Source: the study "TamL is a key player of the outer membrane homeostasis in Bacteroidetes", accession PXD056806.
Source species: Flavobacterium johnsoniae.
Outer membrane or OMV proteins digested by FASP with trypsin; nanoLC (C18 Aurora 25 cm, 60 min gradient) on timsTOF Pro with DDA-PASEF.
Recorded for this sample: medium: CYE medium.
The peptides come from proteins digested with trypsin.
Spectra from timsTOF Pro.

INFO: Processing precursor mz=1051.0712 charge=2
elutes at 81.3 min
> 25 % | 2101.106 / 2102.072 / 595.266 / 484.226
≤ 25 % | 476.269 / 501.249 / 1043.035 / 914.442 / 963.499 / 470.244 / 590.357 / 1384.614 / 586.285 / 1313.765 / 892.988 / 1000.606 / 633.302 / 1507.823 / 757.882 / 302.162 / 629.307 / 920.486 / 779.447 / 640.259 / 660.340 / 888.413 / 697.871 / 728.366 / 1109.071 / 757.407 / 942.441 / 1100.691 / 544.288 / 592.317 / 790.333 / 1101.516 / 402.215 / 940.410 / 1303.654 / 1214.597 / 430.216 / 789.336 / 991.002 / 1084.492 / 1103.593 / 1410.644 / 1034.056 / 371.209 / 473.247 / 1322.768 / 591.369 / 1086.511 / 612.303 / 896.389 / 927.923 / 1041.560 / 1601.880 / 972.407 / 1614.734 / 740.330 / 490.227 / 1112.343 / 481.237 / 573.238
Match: MANLAQC[Carbamidomethyl]VNVLQAVILTDK
Match probability: 0.90
Other contenders: -
Modifications: carbamidomethylation on C7
Molecular formula: C90H157N25O28S2
Calculated monoisotopic mass: 2100.1071 Da
Error: +9.9 ppm
Intensity explained: 39%
Precursor neutral mass: 2100.128 Da
Fragment ions: 402.215 a4, 430.216 b4, 476.269 y4, 484.226 b5-NH3, 501.249 b5, 629.307 b6, 789.336 b7, 888.413 b8, 892.988 y16(2+), 1000.606 y9, 1084.492 b10-NH3, 1101.516 b10, 1214.597 b11, 2101.106 parent